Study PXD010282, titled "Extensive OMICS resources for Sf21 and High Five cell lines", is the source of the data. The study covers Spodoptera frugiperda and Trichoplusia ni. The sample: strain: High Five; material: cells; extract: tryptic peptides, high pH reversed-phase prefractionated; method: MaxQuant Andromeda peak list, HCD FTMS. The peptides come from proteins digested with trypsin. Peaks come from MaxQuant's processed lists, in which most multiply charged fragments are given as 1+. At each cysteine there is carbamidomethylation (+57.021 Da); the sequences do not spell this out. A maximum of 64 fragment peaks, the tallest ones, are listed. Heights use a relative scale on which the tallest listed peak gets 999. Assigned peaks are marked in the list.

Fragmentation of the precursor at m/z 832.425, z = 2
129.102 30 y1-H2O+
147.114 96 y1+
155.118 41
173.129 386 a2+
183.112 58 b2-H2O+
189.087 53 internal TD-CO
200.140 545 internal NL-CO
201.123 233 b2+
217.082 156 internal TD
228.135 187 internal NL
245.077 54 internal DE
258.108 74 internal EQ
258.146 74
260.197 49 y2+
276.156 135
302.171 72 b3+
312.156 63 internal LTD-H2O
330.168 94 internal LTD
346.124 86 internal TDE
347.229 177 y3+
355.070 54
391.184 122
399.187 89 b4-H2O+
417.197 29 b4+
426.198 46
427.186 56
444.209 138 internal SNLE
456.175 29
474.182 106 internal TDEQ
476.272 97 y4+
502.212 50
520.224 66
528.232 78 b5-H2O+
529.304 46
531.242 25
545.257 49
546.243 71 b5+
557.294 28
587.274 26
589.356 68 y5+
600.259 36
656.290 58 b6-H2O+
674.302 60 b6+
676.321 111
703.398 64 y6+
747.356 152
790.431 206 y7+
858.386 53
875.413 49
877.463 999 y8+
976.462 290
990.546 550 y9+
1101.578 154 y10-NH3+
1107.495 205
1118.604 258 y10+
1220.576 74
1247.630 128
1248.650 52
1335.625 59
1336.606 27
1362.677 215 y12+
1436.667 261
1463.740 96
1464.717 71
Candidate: SLTDEQISSNLESLK
Reliability: confident
Alternatives: none
Monoisotopic mass: 1662.8312 Da; Explained intensity: 69%; Bonds covered: 13 of 14; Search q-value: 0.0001; Source protein: Uncharacterized protein LOC113508998 (LOC113508998, A0A7E5X5J7); Species: Trichoplusia ni; Order not fixed by the main ion series: S1-L2